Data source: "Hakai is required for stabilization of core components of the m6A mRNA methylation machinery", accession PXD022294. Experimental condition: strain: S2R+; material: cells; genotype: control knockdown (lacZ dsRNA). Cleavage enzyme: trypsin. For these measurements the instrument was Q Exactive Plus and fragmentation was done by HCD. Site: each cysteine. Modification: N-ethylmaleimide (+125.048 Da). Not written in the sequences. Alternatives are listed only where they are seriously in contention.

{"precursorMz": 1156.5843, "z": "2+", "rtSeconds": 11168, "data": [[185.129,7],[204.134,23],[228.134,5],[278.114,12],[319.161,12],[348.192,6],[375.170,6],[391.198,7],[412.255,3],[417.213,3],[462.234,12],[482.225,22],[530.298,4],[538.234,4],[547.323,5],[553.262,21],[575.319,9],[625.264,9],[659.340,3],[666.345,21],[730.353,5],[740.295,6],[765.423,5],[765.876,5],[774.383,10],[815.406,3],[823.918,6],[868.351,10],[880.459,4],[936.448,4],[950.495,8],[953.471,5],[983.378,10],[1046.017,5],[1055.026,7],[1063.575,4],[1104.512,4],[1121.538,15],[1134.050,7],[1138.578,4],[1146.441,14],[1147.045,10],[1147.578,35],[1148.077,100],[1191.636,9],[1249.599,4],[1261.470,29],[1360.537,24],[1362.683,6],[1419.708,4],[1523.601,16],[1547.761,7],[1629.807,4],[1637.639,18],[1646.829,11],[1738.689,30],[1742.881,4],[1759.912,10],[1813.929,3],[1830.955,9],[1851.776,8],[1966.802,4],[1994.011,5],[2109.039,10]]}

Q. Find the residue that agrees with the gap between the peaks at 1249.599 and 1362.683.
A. The separation is 113.084, consistent with leucine or isoleucine (L/I) at residue mass 113.084.

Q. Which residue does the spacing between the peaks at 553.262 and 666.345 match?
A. The peaks are 113.083 apart, matching leucine or isoleucine (L/I) with residue mass 113.084.

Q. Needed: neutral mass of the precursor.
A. Subtract 1.00728 from the m/z and multiply the result by 2: 2311.154 Da.

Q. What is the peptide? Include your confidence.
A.
* QAFEQFRVDQLGGAVLAYDGK (prob. 0.99)

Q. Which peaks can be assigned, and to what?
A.
m/z 204.134: y2
m/z 228.134: int LGG
m/z 319.161: y3
m/z 482.225: y4
m/z 553.262: y5
m/z 666.345: y6
m/z 730.353: b13-NH3 2+
m/z 765.876: b14-NH3 2+
m/z 774.383: b14 2+
m/z 815.406: b15-NH3 2+
m/z 823.918: b15 2+
m/z 880.459: b16 2+
m/z 950.495: y10
m/z 1046.017: b19-H2O 2+
m/z 1055.026: b19 2+
m/z 1063.575: y11
m/z 1104.512: b9-NH3
m/z 1121.538: b9
m/z 1147.578: precursor-H2O 2+
m/z 1148.077: precursor-NH3 2+
m/z 1191.636: y12
m/z 1249.599: b10
m/z 1362.683: b11
m/z 1419.708: b12
m/z 1547.761: b14
m/z 1629.807: b15-NH3
m/z 1646.829: b15
m/z 1742.881: b16-NH3
m/z 1759.912: b16
m/z 1813.929: b17-NH3
m/z 1830.955: b17
m/z 1994.011: b18
m/z 2109.039: b19
Probable second peptide in the scan: ALYNLTNYVDYDQDSYCK [z=2] - b2 185.129, b3 348.192, y2 375.170, b4 462.234, y3 538.234, b5 575.319, y4 625.264, y5 740.295, y6 868.351, b8 953.471, y7 983.378, y8 1146.441, y9 1261.470, y10 1360.537, y11 1523.601, y12 1637.639, y13 1738.689, y14 1851.776